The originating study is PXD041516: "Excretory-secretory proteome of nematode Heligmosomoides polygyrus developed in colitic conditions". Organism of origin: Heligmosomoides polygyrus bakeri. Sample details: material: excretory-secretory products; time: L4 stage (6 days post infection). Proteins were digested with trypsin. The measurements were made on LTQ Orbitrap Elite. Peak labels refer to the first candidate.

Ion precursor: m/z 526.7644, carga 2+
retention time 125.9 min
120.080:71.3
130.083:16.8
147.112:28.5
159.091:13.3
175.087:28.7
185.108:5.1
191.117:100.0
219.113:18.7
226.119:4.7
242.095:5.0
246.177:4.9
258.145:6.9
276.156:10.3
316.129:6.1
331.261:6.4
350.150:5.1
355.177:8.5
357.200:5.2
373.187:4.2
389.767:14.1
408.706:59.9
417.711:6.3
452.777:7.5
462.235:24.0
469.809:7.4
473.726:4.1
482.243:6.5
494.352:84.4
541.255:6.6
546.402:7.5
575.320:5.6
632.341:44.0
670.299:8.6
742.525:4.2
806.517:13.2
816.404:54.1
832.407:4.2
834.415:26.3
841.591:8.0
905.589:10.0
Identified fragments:
147.11 y1+
159.09 W immonium
258.15 y2-H2O+
276.16 y2+
350.15 b2+
462.24 y3+
575.32 y4+
Proposed peptide: YWQIWEK
Conf.: 85%
Other candidates: another sequence or form [15%]
Mods: none
Elemental formula: C53H69N11O12
Calculated monoisotopic mass: 1051.5127 Da
Intensity explained: 12%
Bond coverage: 5 of 6
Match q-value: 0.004
Protein: RNA helicase (HPBE_LOCUS20487, A0A3P8FD91)
Protein's organism: Heligmosomoides polygyrus
Order not shown by the fragments: Y1-W2